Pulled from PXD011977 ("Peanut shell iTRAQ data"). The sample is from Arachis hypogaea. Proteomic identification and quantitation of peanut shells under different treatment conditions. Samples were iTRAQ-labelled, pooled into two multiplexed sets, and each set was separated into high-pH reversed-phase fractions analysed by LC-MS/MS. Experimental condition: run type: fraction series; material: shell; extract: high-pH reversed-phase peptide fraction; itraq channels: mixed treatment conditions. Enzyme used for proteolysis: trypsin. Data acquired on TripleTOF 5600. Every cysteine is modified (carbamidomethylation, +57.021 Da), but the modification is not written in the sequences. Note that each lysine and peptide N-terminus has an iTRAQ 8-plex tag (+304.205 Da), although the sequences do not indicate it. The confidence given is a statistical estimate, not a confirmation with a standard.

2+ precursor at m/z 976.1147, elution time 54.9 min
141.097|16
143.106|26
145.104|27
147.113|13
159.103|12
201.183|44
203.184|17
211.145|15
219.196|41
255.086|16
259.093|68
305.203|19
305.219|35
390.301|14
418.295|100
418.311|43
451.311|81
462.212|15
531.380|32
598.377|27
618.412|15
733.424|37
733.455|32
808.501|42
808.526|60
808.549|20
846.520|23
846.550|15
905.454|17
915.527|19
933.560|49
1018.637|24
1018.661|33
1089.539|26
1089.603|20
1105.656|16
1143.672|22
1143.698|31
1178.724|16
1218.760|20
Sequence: ILSDLSPIPLFK - confident
Modifications: only the fixed ones
Calculated mass: 1950.2015 Da
Error: +6.8 ppm
Intensity explained: 43%
Cleavages seen: 9 of 11
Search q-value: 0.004
Residues whose order the peaks leave open: P7-I8, P9-L10
Annotated peaks: [(451.311, "y1"), (598.377, "y2"), (808.526, "y4"), (1018.661, "y6"), (1218.760, "y8"), (418.295, "b1"), (531.380, "b2"), (618.412, "b3"), (846.520, "b5"), (933.560, "b6"), (1143.698, "b8"), (915.527, "b6-H2O"), (390.301, "a1"), (211.145, "PI internal")]